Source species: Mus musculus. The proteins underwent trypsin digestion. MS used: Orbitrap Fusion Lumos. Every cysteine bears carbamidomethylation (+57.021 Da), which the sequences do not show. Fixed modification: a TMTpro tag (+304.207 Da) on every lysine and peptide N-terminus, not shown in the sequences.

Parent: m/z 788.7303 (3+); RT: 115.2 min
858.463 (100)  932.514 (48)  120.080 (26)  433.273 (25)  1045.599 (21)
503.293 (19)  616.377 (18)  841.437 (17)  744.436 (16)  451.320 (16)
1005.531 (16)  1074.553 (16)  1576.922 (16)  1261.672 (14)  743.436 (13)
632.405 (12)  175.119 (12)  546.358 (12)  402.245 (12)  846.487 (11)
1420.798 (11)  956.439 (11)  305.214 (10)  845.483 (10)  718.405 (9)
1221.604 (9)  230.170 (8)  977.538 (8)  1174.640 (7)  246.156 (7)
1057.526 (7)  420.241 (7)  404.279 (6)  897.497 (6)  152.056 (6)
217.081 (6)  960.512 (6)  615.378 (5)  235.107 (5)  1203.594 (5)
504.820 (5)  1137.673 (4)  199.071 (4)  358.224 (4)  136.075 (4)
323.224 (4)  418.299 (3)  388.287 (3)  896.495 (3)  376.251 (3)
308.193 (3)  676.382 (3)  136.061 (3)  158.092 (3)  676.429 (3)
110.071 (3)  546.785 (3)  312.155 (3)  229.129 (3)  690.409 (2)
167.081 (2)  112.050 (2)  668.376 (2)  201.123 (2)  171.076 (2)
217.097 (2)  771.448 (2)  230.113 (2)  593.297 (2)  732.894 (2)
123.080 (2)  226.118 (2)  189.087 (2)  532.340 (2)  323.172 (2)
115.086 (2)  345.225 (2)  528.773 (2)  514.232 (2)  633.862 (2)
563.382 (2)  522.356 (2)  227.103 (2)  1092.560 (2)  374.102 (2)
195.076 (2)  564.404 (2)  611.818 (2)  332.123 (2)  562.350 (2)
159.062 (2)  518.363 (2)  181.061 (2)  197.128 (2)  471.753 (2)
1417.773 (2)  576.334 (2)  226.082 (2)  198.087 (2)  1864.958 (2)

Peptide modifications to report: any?
Yes, the following: phosphorylation on S3.

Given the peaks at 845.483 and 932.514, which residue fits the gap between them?
The spacing of 87.031 matches serine (S), whose residue mass is 87.032.

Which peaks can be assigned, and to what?
175.119 -> y1 | 246.156 -> y2 | 345.225 -> y3 | 402.245 -> y4 | 503.293 -> y5 | 616.377 -> y6 | 744.436 -> y7 | 845.483 -> y8 | 932.514 -> y9 | 1045.599 -> y10 | 1174.640 -> y11 | 1261.672 -> y12 | 433.273 -> b1 | 546.358 -> b2 | 956.439 -> b5 | 158.092 -> y1-NH3 | 229.129 -> y2-NH3 | 615.378 -> b3-H3PO4 | 743.436 -> b4-H3PO4 | 858.463 -> b5-H3PO4 | 1005.531 -> b6-H3PO4 | 1092.560 -> b7-H3PO4 | 1221.604 -> b8-H3PO4 | 1864.958 -> b14-H3PO4 | 518.363 -> a2 | 171.076 -> internal ST-H2O | 189.087 -> internal ST | 199.071 -> internal SE-H2O | 201.123 -> internal LS | 217.081 -> internal SE | 217.097 -> internal FS-H2O | 230.113 -> internal TQ | 235.107 -> internal FS | 120.080 -> Imm-F | 305.214 -> intact tag

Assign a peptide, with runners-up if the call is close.
QIS(+79.97)QDFSELSTQLTGVAR, probability 99%